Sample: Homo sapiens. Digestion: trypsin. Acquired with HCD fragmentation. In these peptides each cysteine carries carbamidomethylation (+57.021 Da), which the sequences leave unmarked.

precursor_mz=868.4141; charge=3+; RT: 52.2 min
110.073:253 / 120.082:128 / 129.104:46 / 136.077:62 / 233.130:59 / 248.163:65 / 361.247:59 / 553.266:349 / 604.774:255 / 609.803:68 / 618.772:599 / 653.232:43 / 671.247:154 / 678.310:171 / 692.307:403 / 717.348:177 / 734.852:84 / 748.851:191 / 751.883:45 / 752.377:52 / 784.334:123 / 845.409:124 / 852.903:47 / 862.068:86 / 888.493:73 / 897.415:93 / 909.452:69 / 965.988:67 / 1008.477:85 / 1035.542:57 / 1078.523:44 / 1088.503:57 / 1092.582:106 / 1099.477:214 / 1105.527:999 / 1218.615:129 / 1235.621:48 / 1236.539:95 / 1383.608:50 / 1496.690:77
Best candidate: (+42.01)-DQYSHLLSDHFLPYQGHNSFR (90%)
Modified residues: acetylation on the N-terminus; Chemical formula: C118H163N33O35; Monoisotopic mass: 2602.1989 Da; Error: +8.3 ppm; Explained intensity: 44%; Bonds covered: 8 of 20; Protein: tRNA (guanine(10)-N(2))-methyltransferase TRMT11 (TRMT11, Q7Z4G4); Location: 423-443; Taxon: Homo sapiens
Ions assigned:
110.073:253 <immonium H> / 120.082:128 <immonium F> / 129.104:46 <none> / 136.077:62 <immonium Y> / 233.130:59 <none> / 248.163:65 <none> / 361.247:59 <none> / 553.266:349 <y9(2+)> / 604.774:255 <none> / 609.803:68 <y10(2+)> / 618.772:599 <none> / 653.232:43 <none> / 671.247:154 <none> / 678.310:171 <none> / 692.307:403 <none> / 717.348:177 <y6> / 734.852:84 <none> / 748.851:191 <none> / 751.883:45 <none> / 752.377:52 <none> / 784.334:123 <none> / 845.409:124 <y7> / 852.903:47 <y14(2+)> / 862.068:86 <none> / 888.493:73 <none> / 897.415:93 <none> / 909.452:69 <y15(2+)> / 965.988:67 <y16(2+)> / 1008.477:85 <y8> / 1035.542:57 <none> / 1078.523:44 <none> / 1088.503:57 <y9-17> / 1092.582:106 <none> / 1099.477:214 <none> / 1105.527:999 <y9> / 1218.615:129 <y10> / 1235.621:48 <none> / 1236.539:95 <none> / 1383.608:50 <none> / 1496.690:77 <none>